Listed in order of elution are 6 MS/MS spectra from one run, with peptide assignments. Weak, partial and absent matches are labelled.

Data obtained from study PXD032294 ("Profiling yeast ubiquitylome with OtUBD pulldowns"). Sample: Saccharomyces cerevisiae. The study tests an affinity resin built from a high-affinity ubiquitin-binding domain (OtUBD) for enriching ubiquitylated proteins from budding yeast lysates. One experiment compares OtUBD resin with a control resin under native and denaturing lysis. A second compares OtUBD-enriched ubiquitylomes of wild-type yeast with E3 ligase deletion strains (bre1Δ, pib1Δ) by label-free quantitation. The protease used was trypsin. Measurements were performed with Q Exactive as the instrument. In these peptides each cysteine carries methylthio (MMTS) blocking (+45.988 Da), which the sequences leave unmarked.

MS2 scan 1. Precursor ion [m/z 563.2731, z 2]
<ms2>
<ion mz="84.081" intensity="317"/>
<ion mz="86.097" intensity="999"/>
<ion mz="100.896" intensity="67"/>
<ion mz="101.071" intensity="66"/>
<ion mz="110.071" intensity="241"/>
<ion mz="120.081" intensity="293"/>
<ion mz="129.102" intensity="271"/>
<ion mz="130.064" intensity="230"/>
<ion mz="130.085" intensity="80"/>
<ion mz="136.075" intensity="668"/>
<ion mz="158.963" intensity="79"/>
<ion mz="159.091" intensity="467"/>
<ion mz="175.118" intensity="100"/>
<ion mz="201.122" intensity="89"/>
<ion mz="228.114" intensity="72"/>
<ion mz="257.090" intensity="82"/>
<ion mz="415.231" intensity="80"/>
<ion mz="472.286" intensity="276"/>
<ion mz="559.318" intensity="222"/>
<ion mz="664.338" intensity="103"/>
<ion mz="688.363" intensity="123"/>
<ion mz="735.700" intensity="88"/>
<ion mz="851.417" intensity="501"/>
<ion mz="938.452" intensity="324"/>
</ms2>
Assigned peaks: y1 +R = 175.118 | y4 +PLS = 472.286 | y5 +S = 559.318 | y6 +E = 688.363 | y7 +Y = 851.417 | y8 +S = 938.452 | LS internal = 201.122 | Imm-L/I = 86.097 | Imm-Y = 136.075 | Imm-W = 159.091
Candidates, best first:
1) WSYESPLSR selected as M+1 - 0.99
Intensity explained: 65%
From protein: Nuclear fusion protein FUS1 (FUS1, P11710)
Position in protein: 252-260
Precursor neutral mass: 1124.532 Da (M+1 peak)
Order not shown by the fragments: P6-S8

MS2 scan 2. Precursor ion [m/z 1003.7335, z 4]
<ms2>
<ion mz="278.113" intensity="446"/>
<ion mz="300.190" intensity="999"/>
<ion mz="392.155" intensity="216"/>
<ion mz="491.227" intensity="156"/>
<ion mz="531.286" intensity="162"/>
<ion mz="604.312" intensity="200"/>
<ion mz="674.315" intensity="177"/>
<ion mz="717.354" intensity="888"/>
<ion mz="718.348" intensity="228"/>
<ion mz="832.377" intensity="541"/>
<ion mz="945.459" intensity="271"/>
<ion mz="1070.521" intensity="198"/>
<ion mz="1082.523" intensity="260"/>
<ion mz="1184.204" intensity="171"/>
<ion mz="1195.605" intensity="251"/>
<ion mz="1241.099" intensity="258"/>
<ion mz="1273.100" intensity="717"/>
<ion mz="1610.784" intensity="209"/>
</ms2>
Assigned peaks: y4 = 531.286 | y6 +GE = 717.354 | y7 +D = 832.377 | y8 +L = 945.459 | y9 +H = 1082.523 | y10 +L = 1195.605 | y14 = 1610.784 | b3 +SIV = 300.190 | b6-NH3 = 674.315 | YN internal = 278.113 | YNN internal = 392.155 | VYNN internal = 491.227
Candidates, best first:
1) SIVYNNIEGSDFKPYM[+15.9949]DALNIGKDDLHLDGELQDR selected as M+1 - 0.40
2) SIVYNNIEGSDFKPYM[+15.9949]DALN[+0.9840]IGKDDLHLDGELQDR - 0.15
3) anything else - 0.45
The extra dalton could be deamidation or an isotope peak.
Precursor neutral mass: 4010.905 Da (M+1 peak)

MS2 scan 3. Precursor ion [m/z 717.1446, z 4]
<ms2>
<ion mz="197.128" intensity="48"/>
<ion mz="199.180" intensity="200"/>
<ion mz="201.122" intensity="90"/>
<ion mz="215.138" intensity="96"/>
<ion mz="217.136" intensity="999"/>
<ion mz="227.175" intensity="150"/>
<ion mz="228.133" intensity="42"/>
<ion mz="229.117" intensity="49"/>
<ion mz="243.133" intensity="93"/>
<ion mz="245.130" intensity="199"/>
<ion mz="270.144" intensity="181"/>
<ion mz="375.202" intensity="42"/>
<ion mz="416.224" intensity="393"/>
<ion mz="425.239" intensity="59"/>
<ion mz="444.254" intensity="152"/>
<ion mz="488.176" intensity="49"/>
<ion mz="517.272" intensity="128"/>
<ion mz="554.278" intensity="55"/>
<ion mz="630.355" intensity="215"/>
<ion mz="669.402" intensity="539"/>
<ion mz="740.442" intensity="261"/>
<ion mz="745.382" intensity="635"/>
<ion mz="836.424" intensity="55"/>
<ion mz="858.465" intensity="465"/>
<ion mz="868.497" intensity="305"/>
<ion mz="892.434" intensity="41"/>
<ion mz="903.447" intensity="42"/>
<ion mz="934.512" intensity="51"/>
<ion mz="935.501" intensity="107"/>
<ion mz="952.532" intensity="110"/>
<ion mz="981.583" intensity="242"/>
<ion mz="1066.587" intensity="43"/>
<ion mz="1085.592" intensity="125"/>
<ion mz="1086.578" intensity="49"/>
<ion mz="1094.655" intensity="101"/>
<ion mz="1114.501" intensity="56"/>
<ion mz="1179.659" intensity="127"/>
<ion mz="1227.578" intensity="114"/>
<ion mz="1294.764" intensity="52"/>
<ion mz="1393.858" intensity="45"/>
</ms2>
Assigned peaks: y4 = 444.254 | y6 +PK = 669.402 | y7 +A = 740.442 | y8 +Q = 868.497 | y9 +L = 981.583 | y10 +L = 1094.655 | y12 +SL = 1294.764 | y13 +V = 1393.858 | b2 +MI = 245.130 | a2 = 217.136 | LL-CO internal = 199.180 | IS internal = 201.122 | EI-CO internal = 215.138 | LL internal = 227.175 | EI internal = 243.133 | PTA internal = 270.144
Candidates, best first:
1) MISSLFDSGKYEIVSLLLQAPKPTAR selected as M+1 - 0.90
Intensity explained: 54%
From protein: AP-3 complex subunit beta (APL6, P46682)
Position in protein: 613-638
Precursor neutral mass: 2864.549 Da (M+1 peak)
Order not shown by the fragments: M1-I2, S3-I13, S15-L16, P21-K22, P23-R26

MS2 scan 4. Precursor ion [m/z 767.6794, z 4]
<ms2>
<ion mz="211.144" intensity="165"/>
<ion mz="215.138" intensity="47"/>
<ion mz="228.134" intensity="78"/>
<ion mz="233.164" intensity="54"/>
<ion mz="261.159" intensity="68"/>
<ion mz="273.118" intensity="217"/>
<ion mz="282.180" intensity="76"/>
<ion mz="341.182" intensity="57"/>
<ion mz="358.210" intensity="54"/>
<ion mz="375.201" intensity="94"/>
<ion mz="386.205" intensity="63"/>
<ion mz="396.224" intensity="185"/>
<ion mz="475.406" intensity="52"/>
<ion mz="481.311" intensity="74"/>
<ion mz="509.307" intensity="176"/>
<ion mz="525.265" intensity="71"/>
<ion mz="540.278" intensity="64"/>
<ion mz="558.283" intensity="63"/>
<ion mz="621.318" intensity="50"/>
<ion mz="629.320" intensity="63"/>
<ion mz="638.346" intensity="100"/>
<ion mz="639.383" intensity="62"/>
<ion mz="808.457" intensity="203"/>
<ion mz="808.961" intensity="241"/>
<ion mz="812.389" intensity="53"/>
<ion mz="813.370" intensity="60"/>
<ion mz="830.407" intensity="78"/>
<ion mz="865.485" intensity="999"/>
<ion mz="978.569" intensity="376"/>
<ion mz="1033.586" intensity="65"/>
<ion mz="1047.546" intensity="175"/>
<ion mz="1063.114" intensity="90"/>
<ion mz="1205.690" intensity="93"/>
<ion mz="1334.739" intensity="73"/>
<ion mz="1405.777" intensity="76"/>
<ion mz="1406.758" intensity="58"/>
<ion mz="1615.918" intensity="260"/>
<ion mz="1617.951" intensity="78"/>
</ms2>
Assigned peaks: y5 = 639.383 | y7 +PE = 865.485 | y8 +L = 978.569 | y10 +NI = 1205.690 | y11 +E = 1334.739 | y12 +A = 1405.777 | y14 +PL = 1615.918 | y14(2+) = 808.457 | b3 +ASN = 273.118 | b4 +I = 386.205 | b6 +TA = 558.283 | b7 +A = 629.320 | b9 +NS = 830.407 | b6-H2O = 540.278 | b9-H2O = 812.389 | b9-NH3 = 813.370 | LP internal = 211.144 | IT internal = 215.138 | NI internal = 228.134 | PLA internal = 282.180 | PLAN internal = 396.224 | PLANL internal = 509.307 | PLAEN internal = 525.265 | PLAENI internal = 638.346 | y14(2+) M+1 = 808.961
Candidates, best first:
1) ASNITAANSLPLANLPLAENILPEIITHR selected as M+1 - 0.85
2) anything else - 0.15
Intensity explained: 80%
From protein: COPII coat assembly protein SEC16 (SEC16, P48415)
Position in protein: 938-966
Precursor neutral mass: 3066.688 Da (M+1 peak)
Order not shown by the fragments: A1-N3, T5-A6, N8-S9, L10-L15, P16-L17, N20-I21, P23-E24, I25-R29

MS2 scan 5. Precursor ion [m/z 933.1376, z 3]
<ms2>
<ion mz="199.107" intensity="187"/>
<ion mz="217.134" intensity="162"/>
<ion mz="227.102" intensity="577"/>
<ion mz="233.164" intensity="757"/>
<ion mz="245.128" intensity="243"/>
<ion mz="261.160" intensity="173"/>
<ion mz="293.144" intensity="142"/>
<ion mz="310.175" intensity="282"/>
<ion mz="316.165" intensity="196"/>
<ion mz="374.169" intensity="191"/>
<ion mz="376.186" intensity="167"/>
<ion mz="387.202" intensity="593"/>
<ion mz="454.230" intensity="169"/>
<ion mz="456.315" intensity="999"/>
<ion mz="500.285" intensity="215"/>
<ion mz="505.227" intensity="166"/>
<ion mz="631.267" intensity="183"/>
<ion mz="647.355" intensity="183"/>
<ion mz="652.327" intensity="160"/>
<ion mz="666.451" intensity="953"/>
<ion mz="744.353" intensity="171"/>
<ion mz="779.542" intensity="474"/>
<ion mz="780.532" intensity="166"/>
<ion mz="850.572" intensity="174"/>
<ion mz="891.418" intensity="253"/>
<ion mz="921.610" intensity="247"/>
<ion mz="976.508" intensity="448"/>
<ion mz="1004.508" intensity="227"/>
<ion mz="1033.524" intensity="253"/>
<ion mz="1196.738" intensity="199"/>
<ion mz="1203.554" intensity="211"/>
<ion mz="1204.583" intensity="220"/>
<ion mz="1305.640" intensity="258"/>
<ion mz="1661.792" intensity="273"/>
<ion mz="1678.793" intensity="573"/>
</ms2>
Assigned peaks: y2 +KY = 310.175 | y5 +DNL = 652.327 | y8 +PNL = 976.508 | y9 +G = 1033.524 | y11 +GN = 1204.583 | y12 +T = 1305.640 | y15 +PEF = 1678.793 | b2 +FI = 261.160 | b3 +D = 376.186 | b4 +E = 505.227 | b8 = 891.418 | b9 +I = 1004.508 | y2-NH3 = 293.144 | y15-NH3 = 1661.792 | a2 = 233.164 | EP-CO internal = 199.107 | PF-CO internal = 217.134 | EP internal = 227.102 | PF internal = 245.128 | PFA internal = 316.165 | EPF internal = 374.169 | PFAA internal = 387.202 | PFAAI internal = 500.285
Candidates, best first:
1) FIDEPFAAILPEFTGNGPNLDNLKY selected as M+2 - 0.99
Intensity explained: 62%
From protein: D-arabinose dehydrogenase [NAD(P)+] heavy chain (ARA1, P38115)
Position in protein: 320-344
Precursor neutral mass: 2796.391 Da (M+2 peak)
Order not shown by the fragments: F1-I2, P5-A8, P11-F13, G15-N16, P18-L20, D21-L23, K24-Y25

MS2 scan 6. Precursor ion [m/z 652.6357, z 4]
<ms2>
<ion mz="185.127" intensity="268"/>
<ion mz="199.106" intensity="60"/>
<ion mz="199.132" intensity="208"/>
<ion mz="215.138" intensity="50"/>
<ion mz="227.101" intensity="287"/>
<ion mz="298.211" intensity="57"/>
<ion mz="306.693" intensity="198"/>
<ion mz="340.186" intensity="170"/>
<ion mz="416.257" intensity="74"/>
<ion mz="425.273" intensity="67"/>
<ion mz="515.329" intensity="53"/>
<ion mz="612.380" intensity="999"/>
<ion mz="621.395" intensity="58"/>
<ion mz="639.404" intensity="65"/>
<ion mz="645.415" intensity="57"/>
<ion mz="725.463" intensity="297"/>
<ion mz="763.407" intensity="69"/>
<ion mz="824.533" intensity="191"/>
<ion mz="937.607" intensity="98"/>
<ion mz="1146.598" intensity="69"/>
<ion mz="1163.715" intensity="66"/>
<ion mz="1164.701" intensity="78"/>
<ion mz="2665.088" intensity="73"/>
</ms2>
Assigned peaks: y3 +LQR = 416.257 | y4 +V = 515.329 | y5 +P = 612.380 | y5(2+) = 306.693 | y6 +L = 725.463 | y7 +V = 824.533 | y8 +L = 937.607 | y10 +PE = 1163.715 | b2 +AI = 185.127 | b3 +I = 298.211 | PT internal = 199.106 | TL internal = 215.138 | EP internal = 227.101 | PEL internal = 340.186 | IIPT internal = 425.273 | PTLITL internal = 639.404
Candidates, best first:
1) AIIPTLITLSQYEPELVLPVLQR selected as M+1 - 0.90
Intensity explained: 83%
From protein: Pre-rRNA-processing protein RIX1 (RIX1, P38883)
Position in protein: 148-170
Precursor neutral mass: 2606.514 Da (M+1 peak)
Order not shown by the fragments: A1-I2, P4-E13, P14-E15, L21-R23